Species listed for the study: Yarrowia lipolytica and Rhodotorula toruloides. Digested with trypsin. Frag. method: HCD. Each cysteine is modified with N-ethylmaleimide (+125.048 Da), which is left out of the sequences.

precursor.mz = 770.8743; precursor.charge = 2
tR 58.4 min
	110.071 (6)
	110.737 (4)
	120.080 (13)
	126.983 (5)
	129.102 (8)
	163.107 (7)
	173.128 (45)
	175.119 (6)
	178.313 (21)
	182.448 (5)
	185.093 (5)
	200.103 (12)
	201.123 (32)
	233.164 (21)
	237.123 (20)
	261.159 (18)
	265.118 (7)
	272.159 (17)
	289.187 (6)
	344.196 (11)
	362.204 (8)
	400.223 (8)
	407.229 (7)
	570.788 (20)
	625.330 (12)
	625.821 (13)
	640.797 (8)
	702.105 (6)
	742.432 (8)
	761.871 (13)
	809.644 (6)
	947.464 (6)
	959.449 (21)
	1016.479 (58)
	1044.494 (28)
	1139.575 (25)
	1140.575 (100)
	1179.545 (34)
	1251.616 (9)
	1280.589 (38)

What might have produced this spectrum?
* FLTYGGNYSTYVR, probability 99%

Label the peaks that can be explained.
175.119: y1, 625.330: y5, 959.449: y8, 1016.479: y9, 1179.545: y10, 1280.589: y11, 640.797: y11++, 261.159: b2, 362.204: b3, 344.196: b3-H2O, 233.164: a2, 761.871: prec-H2O++, 120.080: F immonium

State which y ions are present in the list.
y1, y5, y8, y9, y10 and y11.

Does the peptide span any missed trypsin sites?
No, none.